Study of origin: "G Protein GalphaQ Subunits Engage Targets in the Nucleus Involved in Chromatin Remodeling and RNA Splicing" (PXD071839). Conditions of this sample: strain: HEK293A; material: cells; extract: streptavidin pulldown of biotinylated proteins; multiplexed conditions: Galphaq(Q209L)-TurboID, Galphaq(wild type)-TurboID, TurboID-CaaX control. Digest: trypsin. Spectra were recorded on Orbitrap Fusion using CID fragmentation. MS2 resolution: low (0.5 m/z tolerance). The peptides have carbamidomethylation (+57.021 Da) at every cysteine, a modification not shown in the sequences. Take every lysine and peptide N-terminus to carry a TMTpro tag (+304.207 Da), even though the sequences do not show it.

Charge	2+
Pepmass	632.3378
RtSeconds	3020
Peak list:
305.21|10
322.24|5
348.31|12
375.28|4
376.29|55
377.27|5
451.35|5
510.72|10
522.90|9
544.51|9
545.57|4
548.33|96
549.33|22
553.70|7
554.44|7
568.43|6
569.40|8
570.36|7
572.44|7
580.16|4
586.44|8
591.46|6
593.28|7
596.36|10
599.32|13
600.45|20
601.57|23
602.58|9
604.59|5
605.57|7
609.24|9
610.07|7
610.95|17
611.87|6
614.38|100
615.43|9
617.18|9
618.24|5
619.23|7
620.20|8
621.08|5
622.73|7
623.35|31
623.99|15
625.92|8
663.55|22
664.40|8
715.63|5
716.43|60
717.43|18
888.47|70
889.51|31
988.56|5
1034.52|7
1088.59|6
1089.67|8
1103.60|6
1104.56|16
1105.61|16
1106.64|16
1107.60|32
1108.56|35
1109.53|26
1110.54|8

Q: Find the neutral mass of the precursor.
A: The calculation (m/z − 1.00728) × 2 returns 1262.661 Da.

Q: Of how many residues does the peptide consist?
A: 10 residues in total.

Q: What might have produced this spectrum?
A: APAGDGSQTR
Confidence: 0.98
Alternative assignments: none close

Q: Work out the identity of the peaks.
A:
a1: 348.31
b1: 376.29
b1 isotope: 377.27
b3: 544.51
b3 isotope: 545.57
y5: 548.33
y5 isotope: 549.33
parent-H2O++: 623.35
b5: 716.43
b5 isotope: 717.43
y9: 888.47
y9 isotope: 889.51
b8: 988.56
b9: 1089.67

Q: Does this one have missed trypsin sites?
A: Missed sites: 0.

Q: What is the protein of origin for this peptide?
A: HAUS augmin-like complex subunit 8 (HAUS8, Q9BT25), residues 50 to 59.